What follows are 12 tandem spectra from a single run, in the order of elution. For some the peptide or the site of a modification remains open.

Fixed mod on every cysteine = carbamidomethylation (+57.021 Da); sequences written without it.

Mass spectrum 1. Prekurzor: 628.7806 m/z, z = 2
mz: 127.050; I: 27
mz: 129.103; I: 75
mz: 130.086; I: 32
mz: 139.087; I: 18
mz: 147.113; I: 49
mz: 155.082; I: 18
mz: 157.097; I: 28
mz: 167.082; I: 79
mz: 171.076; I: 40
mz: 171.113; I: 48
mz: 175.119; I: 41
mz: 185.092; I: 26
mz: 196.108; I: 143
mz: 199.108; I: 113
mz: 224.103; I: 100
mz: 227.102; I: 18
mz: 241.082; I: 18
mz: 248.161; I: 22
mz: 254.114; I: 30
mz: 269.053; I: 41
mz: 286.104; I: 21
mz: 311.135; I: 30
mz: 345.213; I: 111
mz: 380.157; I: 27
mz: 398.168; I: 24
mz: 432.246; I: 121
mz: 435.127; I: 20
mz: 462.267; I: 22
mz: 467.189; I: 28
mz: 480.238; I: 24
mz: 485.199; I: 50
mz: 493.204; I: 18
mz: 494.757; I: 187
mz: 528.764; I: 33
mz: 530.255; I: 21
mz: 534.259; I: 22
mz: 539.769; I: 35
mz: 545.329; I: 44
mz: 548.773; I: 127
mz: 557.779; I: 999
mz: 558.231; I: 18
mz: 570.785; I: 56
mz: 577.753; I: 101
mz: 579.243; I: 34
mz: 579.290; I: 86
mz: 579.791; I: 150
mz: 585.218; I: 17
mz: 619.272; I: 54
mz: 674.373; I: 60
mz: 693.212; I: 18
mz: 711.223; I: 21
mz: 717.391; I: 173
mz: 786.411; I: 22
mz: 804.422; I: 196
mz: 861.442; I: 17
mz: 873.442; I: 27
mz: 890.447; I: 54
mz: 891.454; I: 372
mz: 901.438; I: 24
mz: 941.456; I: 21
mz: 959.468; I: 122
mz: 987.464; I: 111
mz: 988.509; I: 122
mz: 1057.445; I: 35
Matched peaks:
175.119 → y1
462.267 → y4
717.391 → y7
804.422 → y8
891.454 → y9
988.509 → y10
494.757 → y10^2
269.053 → b2
786.411 → y8-H2O
873.442 → y9-H2O
171.076 → b2-H3PO4
435.127 → b4-H2O
579.791 → precursor-H3PO4^2
Proposed sequence: TS[+79.9663]PSSSPASLSR (85%) or T[+79.9663]SPSSSPASLSR (10%)
Modified residues: phosphorylation on S2 | Residues the ladder does not order: T1-S2, S6-A8, S9-S11
Likely interfering peptide: TPS[+79.9663]SEEISPTK, 2+, precursor 628.28. Ions: y1 147.113, b2 199.108, y2 248.161, y3 345.213, y4 432.246, y5 545.329, y6 674.373, b6 711.223, y8 890.447, y9 1057.445

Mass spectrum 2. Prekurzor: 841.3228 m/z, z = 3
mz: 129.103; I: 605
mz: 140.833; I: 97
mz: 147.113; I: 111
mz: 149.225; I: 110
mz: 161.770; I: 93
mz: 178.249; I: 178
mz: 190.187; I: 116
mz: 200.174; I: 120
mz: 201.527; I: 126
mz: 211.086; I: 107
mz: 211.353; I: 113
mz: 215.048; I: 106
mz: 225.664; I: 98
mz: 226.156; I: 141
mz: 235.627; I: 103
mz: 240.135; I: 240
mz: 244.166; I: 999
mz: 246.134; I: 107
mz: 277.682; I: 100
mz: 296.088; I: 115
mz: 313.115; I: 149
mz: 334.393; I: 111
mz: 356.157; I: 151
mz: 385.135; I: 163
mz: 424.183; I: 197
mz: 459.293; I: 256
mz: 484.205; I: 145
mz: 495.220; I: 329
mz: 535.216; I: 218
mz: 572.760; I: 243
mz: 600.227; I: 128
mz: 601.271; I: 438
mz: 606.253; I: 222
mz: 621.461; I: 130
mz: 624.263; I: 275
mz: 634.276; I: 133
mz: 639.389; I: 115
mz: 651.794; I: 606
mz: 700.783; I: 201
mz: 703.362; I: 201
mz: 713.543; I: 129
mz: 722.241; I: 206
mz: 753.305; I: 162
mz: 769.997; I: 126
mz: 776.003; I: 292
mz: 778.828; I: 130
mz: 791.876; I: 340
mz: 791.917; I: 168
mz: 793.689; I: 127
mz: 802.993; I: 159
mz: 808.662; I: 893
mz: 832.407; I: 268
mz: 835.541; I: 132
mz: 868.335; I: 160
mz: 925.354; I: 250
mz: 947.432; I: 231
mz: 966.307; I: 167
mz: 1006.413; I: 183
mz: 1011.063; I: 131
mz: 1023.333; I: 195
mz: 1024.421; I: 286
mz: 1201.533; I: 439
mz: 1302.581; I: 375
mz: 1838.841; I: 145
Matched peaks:
147.113 → y1
244.166 → y2
459.293 → y4
703.362 → y6
832.407 → y7
947.432 → y8
700.783 → y12^2
778.828 → y14^2
240.135 → b2
722.241 → b6
966.307 → b8
1023.333 → b9
129.103 → y1-H2O
226.156 → y2-H2O
572.760 → y10-H3PO4^2
1201.533 → y11-H3PO4
601.271 → y11-H3PO4^2
1302.581 → y12-H3PO4
651.794 → y12-H3PO4^2
424.183 → b4-H3PO4
495.220 → b5-H3PO4
624.263 → b6-H3PO4
753.305 → b7-H3PO4
868.335 → b8-H3PO4
925.354 → b9-H3PO4
1024.421 → b10-H3PO4
808.662 → precursor-H3PO4^3
Proposed sequence: [-17.0265]-QKS[+79.9663]DAEEDGVTGS[+79.9663]QDEEDSKPK (99%)
Modified residues: cyclisation to pyroglutamate on the N-terminus, phosphorylation on S3 and phosphorylation on S13 | Residues the ladder does not order: Q1-K2, S3-E6, E7-D8, T11-Q14, E17-D18, S19-K20

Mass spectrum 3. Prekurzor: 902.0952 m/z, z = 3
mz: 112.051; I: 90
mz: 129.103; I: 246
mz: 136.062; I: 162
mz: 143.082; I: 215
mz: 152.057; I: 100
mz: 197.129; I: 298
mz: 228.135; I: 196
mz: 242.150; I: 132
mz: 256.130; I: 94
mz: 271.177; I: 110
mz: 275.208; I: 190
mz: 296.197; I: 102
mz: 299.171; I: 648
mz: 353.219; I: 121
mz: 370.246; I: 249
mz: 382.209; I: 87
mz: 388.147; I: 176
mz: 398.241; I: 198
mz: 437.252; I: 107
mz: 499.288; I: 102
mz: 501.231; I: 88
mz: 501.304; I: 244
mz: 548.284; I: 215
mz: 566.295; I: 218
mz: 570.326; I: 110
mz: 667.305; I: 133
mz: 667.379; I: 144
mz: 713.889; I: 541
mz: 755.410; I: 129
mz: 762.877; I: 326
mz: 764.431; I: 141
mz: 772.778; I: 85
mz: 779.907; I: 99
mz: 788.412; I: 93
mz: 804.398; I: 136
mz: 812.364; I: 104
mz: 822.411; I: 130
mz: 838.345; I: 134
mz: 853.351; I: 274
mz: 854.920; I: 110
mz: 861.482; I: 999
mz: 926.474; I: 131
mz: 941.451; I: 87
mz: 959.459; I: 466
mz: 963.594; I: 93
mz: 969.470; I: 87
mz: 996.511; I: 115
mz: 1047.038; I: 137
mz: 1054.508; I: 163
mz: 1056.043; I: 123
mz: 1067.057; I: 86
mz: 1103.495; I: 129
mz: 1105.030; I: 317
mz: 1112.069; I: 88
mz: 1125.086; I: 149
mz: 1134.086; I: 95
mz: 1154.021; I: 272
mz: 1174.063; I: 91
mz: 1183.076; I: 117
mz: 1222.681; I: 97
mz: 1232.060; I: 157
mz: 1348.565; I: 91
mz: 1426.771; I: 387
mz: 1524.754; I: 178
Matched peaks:
275.208 → y2
501.304 → y4
959.459 → y8
1524.754 → y13
762.877 → y13^2
1103.495 → y19^2
1154.021 → y20^2
1232.060 → y22^2
143.082 → b2
242.150 → b3
299.171 → b4
398.241 → b5
499.288 → b6
129.103 → y1-H2O
570.326 → y5-H3PO4
667.379 → y6-H3PO4
764.431 → y7-H3PO4
861.482 → y8-H3PO4
941.451 → y8-H2O
1426.771 → y13-H3PO4
713.889 → y13-H3PO4^2
804.398 → y14-H3PO4^2
854.920 → y15-H3PO4^2
1054.508 → y19-H3PO4^2
1105.030 → y20-H3PO4^2
1183.076 → y22-H3PO4^2
271.177 → a4
370.246 → a5
228.135 → internal AVG
388.147 → internal TGND
437.252 → internal PPNK
566.295 → internal PPNKE
Proposed sequence: AAVGVTGNDITT[+79.9663]PPNKEPPPS[+79.9663]PEKK (98%)
Modified residues: phosphorylation on T12 and phosphorylation on S21 | Residues the ladder does not order: G7-T12, P13-E17, P18-S21, P22-E23

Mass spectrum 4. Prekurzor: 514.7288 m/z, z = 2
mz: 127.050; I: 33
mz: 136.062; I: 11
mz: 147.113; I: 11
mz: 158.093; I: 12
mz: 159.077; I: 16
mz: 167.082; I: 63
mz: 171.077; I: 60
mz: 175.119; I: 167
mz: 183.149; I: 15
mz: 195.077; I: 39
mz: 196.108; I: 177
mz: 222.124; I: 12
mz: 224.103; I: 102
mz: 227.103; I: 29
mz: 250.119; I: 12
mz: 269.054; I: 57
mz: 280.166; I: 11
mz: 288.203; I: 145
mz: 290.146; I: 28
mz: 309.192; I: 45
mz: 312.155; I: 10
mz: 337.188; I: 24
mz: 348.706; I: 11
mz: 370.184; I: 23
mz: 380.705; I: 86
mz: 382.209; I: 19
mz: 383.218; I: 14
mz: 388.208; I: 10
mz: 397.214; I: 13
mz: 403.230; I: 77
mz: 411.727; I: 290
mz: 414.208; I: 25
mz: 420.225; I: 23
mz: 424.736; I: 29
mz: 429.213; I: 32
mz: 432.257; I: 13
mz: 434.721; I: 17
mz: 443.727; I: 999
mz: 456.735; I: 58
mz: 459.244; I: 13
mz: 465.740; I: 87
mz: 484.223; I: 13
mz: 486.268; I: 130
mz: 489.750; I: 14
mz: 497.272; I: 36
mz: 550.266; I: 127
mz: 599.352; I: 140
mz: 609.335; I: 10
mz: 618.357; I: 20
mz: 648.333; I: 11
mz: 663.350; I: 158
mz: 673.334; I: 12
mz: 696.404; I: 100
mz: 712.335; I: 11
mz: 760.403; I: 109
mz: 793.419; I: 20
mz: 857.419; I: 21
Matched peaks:
175.119 → y1
290.146 → y2
403.230 → y3
550.266 → y4
663.350 → y5
760.403 → y6
380.705 → y6^2
269.054 → b2
158.093 → y1-NH3
486.268 → y4-CH4SO
599.352 → y5-CH4SO
696.404 → y6-CH4SO
348.706 → y6-CH4SO^2
171.077 → b2-H3PO4
465.740 → precursor-H3PO4^2
Proposed sequence: TS[+79.9663]PLM[+15.9949]LDR (85%) or T[+79.9663]SPLM[+15.9949]LDR (15%)
Modified residues: phosphorylation on S2 and oxidation on M5 | Residues the ladder does not order: T1-S2

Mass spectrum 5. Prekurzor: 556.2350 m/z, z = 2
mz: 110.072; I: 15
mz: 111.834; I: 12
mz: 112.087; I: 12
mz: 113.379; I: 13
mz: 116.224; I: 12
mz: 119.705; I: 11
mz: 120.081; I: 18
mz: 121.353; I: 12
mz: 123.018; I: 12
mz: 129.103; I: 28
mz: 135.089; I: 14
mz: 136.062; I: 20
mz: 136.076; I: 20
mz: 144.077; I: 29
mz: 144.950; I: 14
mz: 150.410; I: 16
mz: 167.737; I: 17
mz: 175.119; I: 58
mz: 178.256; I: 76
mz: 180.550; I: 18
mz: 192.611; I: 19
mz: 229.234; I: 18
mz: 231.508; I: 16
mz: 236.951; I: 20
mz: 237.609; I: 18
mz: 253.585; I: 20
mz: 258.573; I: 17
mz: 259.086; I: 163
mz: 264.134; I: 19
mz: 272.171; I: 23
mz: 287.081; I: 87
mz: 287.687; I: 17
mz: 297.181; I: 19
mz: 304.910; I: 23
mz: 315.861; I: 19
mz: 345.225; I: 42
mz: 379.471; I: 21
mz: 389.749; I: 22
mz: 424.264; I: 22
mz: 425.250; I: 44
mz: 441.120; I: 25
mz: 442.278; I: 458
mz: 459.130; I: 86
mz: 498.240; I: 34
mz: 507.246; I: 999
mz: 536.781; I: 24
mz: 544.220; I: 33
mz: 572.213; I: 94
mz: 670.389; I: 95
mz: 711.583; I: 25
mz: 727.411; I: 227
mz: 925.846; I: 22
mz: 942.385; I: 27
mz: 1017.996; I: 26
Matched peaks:
175.119 → y1
345.225 → y3
442.278 → y4
670.389 → y6
727.411 → y7
424.264 → y4-H2O
425.250 → y4-NH3
287.081 → b3-H3PO4
459.130 → b5-H3PO4
572.213 → b6-H3PO4
507.246 → precursor-H3PO4^2
112.087 → immonium R-NH3
Proposed sequence: GS[+79.9663]CGDLPGLR (99%)
Modified residues: phosphorylation on S2 | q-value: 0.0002 | Residues the ladder does not order: G1-C3, D5-L6, G8-L9

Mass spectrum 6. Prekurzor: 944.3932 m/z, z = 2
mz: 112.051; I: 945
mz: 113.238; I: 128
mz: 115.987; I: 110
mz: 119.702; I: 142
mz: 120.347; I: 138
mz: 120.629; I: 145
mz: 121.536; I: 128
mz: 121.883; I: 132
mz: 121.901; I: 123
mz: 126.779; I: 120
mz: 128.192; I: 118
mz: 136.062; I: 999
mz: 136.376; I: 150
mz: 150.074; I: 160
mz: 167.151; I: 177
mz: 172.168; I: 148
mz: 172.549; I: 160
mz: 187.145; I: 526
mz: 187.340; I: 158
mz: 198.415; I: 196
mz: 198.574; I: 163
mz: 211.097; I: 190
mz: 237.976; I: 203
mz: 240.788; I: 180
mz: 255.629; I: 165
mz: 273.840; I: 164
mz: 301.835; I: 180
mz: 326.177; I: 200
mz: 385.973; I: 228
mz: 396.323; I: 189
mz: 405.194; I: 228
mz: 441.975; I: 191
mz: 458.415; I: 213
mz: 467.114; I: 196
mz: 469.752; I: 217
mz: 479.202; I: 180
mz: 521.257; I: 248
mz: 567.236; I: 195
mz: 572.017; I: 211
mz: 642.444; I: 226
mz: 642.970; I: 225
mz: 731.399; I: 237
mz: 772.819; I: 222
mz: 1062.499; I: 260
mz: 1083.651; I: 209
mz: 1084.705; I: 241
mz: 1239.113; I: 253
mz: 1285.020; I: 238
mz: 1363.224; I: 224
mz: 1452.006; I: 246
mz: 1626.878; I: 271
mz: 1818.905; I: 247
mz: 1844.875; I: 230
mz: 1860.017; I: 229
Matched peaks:
521.257 → y5
731.399 → y7
1062.499 → y10
Proposed sequence: T[+79.9663]IADSEEEDSPLSDTAK (25%) or TIADS[+79.9663]EEEDSPLSDTAK (20%) or TIADSEEEDS[+79.9663]PLSDTAK (10%) or something else (45%)

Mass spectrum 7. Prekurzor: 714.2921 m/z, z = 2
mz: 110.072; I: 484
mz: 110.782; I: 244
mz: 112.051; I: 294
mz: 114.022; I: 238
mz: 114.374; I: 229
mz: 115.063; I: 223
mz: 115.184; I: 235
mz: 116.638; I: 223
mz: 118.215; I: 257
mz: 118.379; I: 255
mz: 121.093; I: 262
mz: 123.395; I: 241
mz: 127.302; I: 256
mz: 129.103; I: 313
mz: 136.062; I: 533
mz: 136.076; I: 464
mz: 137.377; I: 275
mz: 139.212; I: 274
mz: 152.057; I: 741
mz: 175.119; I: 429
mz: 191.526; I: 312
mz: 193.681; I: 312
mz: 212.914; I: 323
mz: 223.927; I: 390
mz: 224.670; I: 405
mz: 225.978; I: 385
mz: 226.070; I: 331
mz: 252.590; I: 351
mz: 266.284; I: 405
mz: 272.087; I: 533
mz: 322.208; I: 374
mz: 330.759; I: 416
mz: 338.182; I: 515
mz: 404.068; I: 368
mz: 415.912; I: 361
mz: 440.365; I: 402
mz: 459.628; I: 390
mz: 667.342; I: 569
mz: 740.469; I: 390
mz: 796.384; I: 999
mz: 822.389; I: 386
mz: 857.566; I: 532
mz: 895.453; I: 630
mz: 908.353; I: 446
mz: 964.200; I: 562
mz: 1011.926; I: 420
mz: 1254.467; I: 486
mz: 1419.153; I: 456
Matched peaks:
175.119 → y1
338.182 → y2
667.342 → y5
796.384 → y6
895.453 → y7
272.087 → b3-H3PO4
136.076 → immonium Y
Proposed sequence: S[+79.9663]DSYVELSEYR (55%) or SDS[+79.9663]YVELSEYR (40%) or SDSY[+79.9663]VELSEYR (5%)

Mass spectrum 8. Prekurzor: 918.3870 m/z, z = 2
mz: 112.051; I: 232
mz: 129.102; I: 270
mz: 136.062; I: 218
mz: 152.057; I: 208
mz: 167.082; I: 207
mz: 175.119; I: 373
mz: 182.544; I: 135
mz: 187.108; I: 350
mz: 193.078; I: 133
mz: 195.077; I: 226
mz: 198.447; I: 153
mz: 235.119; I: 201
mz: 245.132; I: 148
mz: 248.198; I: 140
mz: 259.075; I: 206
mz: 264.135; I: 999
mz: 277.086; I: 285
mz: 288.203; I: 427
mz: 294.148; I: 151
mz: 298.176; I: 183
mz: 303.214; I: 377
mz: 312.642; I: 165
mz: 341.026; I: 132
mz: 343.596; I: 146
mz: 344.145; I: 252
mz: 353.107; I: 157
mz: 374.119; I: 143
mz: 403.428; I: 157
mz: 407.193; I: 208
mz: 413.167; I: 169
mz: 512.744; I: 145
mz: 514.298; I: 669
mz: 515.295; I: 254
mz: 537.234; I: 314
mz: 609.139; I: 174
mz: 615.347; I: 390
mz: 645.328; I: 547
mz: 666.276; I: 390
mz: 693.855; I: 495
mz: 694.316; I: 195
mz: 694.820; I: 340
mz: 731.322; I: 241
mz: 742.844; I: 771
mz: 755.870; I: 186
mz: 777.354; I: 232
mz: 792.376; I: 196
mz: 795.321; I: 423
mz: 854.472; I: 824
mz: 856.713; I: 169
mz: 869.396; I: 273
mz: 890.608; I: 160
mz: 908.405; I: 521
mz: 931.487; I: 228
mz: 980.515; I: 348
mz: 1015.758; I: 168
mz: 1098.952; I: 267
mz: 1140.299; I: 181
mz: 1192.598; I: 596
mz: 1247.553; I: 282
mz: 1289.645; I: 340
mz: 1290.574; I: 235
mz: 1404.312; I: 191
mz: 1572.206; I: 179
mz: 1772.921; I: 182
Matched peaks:
175.119 → y1
288.203 → y2
514.298 → y4
615.347 → y5
854.472 → y8
1290.574 → y12
694.316 → y13^2
742.844 → y14^2
980.515 → y10-H3PO4
1192.598 → y12-H3PO4
1289.645 → y13-H3PO4
645.328 → y13-H3PO4^2
693.855 → y14-H3PO4^2
777.354 → y15-H2O^2
167.082 → b2-H3PO4
869.396 → precursor-H3PO4^2
407.193 → internal PPPD
Proposed sequence: S[+79.9663]PSPPPDGS[+79.9663]PAATPEIR (55%) or SPS[+79.9663]PPPDGS[+79.9663]PAATPEIR (40%)

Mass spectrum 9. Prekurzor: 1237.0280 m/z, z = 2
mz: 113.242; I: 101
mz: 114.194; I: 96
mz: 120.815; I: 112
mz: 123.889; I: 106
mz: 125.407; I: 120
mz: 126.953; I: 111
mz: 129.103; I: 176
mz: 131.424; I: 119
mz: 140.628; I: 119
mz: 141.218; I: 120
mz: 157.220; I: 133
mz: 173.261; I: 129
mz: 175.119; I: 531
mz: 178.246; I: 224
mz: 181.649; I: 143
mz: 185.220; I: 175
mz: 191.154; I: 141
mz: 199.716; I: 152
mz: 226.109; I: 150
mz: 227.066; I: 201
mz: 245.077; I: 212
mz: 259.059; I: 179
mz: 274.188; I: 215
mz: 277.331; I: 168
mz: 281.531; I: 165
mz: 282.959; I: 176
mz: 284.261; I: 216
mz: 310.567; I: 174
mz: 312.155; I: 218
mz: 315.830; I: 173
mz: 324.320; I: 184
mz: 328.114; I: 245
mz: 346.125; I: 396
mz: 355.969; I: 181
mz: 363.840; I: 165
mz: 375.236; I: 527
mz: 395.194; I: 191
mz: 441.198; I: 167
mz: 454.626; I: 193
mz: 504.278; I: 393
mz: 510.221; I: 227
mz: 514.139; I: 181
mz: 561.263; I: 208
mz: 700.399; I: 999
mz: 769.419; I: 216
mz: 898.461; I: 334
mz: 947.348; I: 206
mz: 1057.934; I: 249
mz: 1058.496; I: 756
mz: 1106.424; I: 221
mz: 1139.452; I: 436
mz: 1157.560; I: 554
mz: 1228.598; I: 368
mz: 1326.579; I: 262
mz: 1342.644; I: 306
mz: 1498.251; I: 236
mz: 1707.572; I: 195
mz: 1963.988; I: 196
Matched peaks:
175.119 → y1
274.188 → y2
375.236 → y3
504.278 → y4
700.399 → y6
1326.579 → y11
245.077 → b2
346.125 → b3
769.419 → y7-H3PO4
898.461 → y8-H3PO4
1058.496 → y9-H3PO4
1139.452 → y9-NH3
1157.560 → y10-H3PO4
1228.598 → y11-H3PO4
1342.644 → y12-H3PO4
227.066 → b2-H2O
328.114 → b3-H2O
441.198 → b4-H2O
Proposed sequence: EDTLSTGAEENAVCES[+79.9663]PVETVR (99%)
Modified residues: phosphorylation on S16 | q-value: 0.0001 | Residues the ladder does not order: E1-D2, L4-N11, A12-S16, P17-V18

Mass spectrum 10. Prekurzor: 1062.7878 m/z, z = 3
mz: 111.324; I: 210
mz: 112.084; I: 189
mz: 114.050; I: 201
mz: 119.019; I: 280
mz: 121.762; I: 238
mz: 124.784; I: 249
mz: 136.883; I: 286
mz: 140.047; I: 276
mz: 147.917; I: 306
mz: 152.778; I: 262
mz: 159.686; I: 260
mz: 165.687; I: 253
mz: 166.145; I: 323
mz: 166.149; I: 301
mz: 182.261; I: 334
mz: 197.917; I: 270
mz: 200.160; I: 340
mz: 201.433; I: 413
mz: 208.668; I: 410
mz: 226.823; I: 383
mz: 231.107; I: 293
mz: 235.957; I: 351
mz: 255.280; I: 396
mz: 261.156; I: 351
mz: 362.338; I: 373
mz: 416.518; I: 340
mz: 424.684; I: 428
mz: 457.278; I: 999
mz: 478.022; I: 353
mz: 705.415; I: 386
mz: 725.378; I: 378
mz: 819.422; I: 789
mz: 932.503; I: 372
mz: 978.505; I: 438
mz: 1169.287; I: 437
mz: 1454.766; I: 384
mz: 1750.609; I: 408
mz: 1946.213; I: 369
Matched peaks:
261.156 → y2
457.278 → y4
819.422 → y8
932.503 → y9
978.505 → b8
Proposed sequence: KPINYSQFEDS[+79.9663]GNDSDDDFISSSTPVNK (30%) or KPINYSQFEDSGNDS[+79.9663]DDDFISSSTPVNK (20%) or something else (50%)

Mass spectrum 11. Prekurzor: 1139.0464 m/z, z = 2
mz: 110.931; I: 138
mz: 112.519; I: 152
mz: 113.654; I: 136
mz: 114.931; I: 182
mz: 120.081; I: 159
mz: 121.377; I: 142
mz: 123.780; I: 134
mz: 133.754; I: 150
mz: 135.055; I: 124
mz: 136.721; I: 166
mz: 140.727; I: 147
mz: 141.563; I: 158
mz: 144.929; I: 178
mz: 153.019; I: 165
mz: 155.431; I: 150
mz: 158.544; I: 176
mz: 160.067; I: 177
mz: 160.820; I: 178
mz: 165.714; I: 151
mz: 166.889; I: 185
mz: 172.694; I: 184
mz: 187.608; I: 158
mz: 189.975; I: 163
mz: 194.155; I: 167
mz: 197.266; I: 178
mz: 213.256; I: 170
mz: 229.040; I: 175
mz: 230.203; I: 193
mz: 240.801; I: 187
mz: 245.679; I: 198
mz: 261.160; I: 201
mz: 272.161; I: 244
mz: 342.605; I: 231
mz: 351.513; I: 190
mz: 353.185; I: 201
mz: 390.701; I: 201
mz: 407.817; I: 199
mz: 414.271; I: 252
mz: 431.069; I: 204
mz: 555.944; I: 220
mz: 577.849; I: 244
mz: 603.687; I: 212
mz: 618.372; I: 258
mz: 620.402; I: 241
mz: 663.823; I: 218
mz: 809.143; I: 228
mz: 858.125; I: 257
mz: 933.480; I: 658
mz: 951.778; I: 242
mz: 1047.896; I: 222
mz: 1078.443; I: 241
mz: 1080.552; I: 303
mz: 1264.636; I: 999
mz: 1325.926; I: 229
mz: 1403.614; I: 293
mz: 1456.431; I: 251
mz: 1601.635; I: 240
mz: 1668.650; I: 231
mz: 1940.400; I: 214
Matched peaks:
933.480 → y8
1080.552 → y9
1264.636 → y11
272.161 → b3
120.081 → immonium F
Proposed sequence: SALVTSSS[+79.9663]SLPSFPSTLSWSR (15%) or SALVTSSSS[+79.9663]LPSFPSTLSWSR (15%) or SALVTSS[+79.9663]SSLPSFPSTLSWSR (15%) or SALVTS[+79.9663]SSSLPSFPSTLSWSR (10%) or something else (45%)

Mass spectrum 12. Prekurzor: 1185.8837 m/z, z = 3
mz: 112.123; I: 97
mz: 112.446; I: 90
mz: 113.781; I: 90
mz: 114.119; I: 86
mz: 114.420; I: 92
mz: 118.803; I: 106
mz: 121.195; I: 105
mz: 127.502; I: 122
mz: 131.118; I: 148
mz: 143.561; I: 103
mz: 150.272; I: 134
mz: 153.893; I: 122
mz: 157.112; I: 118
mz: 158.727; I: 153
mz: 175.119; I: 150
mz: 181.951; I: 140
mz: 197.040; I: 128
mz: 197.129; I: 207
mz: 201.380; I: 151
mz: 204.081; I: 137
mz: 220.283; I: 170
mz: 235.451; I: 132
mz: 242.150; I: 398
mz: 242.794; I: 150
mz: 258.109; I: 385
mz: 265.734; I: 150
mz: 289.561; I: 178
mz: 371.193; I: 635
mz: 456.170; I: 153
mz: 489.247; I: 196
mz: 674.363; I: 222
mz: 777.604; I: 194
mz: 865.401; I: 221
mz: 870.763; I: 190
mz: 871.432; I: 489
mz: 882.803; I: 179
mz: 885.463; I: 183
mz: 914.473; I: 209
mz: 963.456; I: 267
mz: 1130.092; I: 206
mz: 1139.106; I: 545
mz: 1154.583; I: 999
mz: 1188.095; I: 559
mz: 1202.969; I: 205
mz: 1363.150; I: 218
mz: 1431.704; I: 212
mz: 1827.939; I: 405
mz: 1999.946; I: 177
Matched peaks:
175.119 → y1
871.432 → y7
1154.583 → y10
865.401 → y15^2
963.456 → y17^2
1188.095 → y22^2
242.150 → b2
371.193 → b3
1431.704 → y13-H3PO4
1827.939 → y17-H3PO4
914.473 → y17-H3PO4^2
1139.106 → y22-H3PO4^2
197.129 → internal VP
258.109 → internal QE
Proposed sequence: LQELCAPDSS[+79.9663]PPGVVPVLSAHS[+79.9663]PSVGSEYFIR (70%) or LQELCAPDS[+79.9663]SPPGVVPVLSAHS[+79.9663]PSVGSEYFIR (10%) or something else (20%)

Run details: The specimen is from Mus musculus. Primary cerebellar neural progenitor cells, trypsin digestion, phosphopeptide analysis; nano-LC (EASY-nLC 1200, PepMap C18, 260 min gradient) on Orbitrap Fusion Lumos, data-dependent HCD MS/MS, label-free; PEAKS Studio 8.5. Sample conditions: material: cerebellar neural progenitor cells (primary culture); extract: phosphopeptides. Cleavage enzyme: trypsin.